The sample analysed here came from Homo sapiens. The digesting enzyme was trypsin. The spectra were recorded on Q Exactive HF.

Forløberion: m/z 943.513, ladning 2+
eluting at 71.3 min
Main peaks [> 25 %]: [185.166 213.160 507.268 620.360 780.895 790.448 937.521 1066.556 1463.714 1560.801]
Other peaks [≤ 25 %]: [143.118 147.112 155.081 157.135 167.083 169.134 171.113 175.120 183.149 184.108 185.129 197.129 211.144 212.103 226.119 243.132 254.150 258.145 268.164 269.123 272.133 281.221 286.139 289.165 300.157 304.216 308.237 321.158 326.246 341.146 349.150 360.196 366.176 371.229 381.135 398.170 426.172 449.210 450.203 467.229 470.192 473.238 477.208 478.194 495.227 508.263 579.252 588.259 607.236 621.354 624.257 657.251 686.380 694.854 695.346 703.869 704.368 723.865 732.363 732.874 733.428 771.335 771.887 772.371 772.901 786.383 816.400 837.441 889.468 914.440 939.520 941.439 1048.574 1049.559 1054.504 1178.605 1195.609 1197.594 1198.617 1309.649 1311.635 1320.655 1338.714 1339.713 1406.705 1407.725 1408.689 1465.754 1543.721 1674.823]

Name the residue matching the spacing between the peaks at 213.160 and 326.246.
Observed difference: 113.086. Matching residue: leucine or isoleucine (L/I). Residue mass: 113.084.

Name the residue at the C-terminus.
R, arginine.

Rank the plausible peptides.
VILPGPNEEFGILFANR (near certain)

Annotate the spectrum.
143.118 int. GI-CO; 155.081 int. PG; 171.113 int. GI; 175.120 y1; 183.149 int. LP-CO; 184.108 int. PN-CO; 185.166 a2; 211.144 int. LP; 212.103 int. PN; 213.160 b2; 268.164 int. LPG; 269.123 int. GPN; 272.133 y2-NH3; 289.165 y2; 308.237 b3-H2O; 326.246 b3; 341.146 int. PNE; 360.196 y3; 366.176 int. PGPN; 398.170 int. GPNE; 470.192 int. PNEE; 507.268 y4; 620.360 y5; 694.854 y12-H2O²⁺; 695.346 y12-NH3²⁺; 703.869 y12²⁺; 704.368 y12²⁺+i; 723.865 y13-NH3²⁺; 732.363 y13²⁺; 733.428 y6; 771.887 y14-H2O²⁺; 772.371 y14-NH3²⁺; 780.895 y14²⁺; 790.448 y7; 837.441 y15²⁺; 937.521 y8; 1048.574 y9-H2O; 1049.559 y9-NH3; 1066.556 y9; 1178.605 y10-NH3; 1195.609 y10; 1309.649 y11; 1406.705 y12; 1463.714 y13; 1560.801 y14

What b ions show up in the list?
b2 and b3.

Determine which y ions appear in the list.
y1, y2, y3, y4, y5, y6, y7, y8, y9, y10, y11, y12, y13, y14 and y15.